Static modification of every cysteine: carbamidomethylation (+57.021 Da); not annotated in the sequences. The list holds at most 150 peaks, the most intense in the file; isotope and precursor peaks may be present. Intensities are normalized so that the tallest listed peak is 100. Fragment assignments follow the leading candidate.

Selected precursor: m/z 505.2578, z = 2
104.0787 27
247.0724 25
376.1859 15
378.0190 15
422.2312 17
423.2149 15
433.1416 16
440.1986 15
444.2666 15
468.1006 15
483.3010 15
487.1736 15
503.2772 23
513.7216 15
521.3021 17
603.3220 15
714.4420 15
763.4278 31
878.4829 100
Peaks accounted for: {"503.2772": "y4", "763.4278": "y6", "878.4829": "y7", "247.0724": "b2", "376.1859": "int DFI"}
Peptide: MDFINIEK
Match probability: 90%
Modifications: none | Calculated mass: 1008.4950 Da | Precursor error: +6.0 ppm | Explained intensity: 46% | Bonds covered: 3 of 7 | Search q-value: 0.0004 | Protein: Leucine--tRNA ligase (leuS, P56457) | Taxon: Helicobacter pylori | Observed mass: 1008.501 Da | Order not shown by the fragments: F3-I4, N5-K8

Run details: Conditions of this sample: organism: Helicobacter pylori. Digestion of the proteins employed trypsin.